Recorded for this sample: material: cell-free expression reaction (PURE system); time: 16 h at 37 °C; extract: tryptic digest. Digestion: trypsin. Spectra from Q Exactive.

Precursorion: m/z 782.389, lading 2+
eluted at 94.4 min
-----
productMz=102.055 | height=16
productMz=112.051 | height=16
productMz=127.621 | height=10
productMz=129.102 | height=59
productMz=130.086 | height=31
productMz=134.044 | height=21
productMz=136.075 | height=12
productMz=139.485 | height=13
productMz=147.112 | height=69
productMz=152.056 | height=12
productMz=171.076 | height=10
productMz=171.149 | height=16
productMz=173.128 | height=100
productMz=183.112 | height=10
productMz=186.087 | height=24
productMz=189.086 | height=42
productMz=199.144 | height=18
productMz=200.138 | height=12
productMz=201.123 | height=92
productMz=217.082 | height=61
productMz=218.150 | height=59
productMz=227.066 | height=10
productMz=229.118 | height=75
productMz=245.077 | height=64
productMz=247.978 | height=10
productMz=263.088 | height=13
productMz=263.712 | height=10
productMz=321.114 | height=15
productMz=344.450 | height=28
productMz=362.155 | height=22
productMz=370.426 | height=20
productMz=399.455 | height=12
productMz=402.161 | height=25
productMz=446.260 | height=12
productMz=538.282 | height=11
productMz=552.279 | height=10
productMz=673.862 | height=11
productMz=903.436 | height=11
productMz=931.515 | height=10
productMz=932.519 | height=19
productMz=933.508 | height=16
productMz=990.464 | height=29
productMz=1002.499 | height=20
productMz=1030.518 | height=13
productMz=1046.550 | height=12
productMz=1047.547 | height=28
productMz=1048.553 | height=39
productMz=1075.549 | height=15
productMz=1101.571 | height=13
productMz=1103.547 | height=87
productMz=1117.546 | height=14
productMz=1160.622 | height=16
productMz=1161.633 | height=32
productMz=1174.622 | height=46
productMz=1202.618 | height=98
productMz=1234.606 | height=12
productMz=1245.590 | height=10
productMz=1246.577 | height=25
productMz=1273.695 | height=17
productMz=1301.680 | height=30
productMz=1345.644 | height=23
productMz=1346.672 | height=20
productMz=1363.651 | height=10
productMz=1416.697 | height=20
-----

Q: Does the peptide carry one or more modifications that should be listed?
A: No.

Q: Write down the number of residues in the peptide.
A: Residues: 15.

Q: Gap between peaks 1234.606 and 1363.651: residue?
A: The separation is 129.045, consistent with glutamate (E) at residue mass 129.043.

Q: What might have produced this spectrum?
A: SIEGTARSMGLVVED
Probability correct: 0.99

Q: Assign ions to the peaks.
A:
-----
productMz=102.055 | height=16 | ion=imm. E
productMz=112.051 | height=16 | ion=?
productMz=127.621 | height=10 | ion=?
productMz=129.102 | height=59 | ion=?
productMz=130.086 | height=31 | ion=?
productMz=134.044 | height=21 | ion=y1
productMz=136.075 | height=12 | ion=?
productMz=139.485 | height=13 | ion=?
productMz=147.112 | height=69 | ion=?
productMz=152.056 | height=12 | ion=?
productMz=171.076 | height=10 | ion=?
productMz=171.149 | height=16 | ion=?
productMz=173.128 | height=100 | ion=a2
productMz=183.112 | height=10 | ion=b2-H2O
productMz=186.087 | height=24 | ion=?
productMz=189.086 | height=42 | ion=?
productMz=199.144 | height=18 | ion=?
productMz=200.138 | height=12 | ion=?
productMz=201.123 | height=92 | ion=b2
productMz=217.082 | height=61 | ion=?
productMz=218.150 | height=59 | ion=?
productMz=227.066 | height=10 | ion=?
productMz=229.118 | height=75 | ion=?
productMz=245.077 | height=64 | ion=y2-H2O
productMz=247.978 | height=10 | ion=?
productMz=263.088 | height=13 | ion=y2
productMz=263.712 | height=10 | ion=?
productMz=321.114 | height=15 | ion=?
productMz=344.450 | height=28 | ion=?
productMz=362.155 | height=22 | ion=y3
productMz=370.426 | height=20 | ion=?
productMz=399.455 | height=12 | ion=?
productMz=402.161 | height=25 | ion=?
productMz=446.260 | height=12 | ion=?
productMz=538.282 | height=11 | ion=?
productMz=552.279 | height=10 | ion=b11(2+)
productMz=673.862 | height=11 | ion=?
productMz=903.436 | height=11 | ion=?
productMz=931.515 | height=10 | ion=?
productMz=932.519 | height=19 | ion=?
productMz=933.508 | height=16 | ion=?
productMz=990.464 | height=29 | ion=b10
productMz=1002.499 | height=20 | ion=?
productMz=1030.518 | height=13 | ion=?
productMz=1046.550 | height=12 | ion=?
productMz=1047.547 | height=28 | ion=?
productMz=1048.553 | height=39 | ion=?
productMz=1075.549 | height=15 | ion=a11
productMz=1101.571 | height=13 | ion=?
productMz=1103.547 | height=87 | ion=b11
productMz=1117.546 | height=14 | ion=?
productMz=1160.622 | height=16 | ion=?
productMz=1161.633 | height=32 | ion=?
productMz=1174.622 | height=46 | ion=a12
productMz=1202.618 | height=98 | ion=b12
productMz=1234.606 | height=12 | ion=y12
productMz=1245.590 | height=10 | ion=?
productMz=1246.577 | height=25 | ion=?
productMz=1273.695 | height=17 | ion=a13
productMz=1301.680 | height=30 | ion=b13
productMz=1345.644 | height=23 | ion=y13-H2O
productMz=1346.672 | height=20 | ion=?
productMz=1363.651 | height=10 | ion=y13
productMz=1416.697 | height=20 | ion=?
-----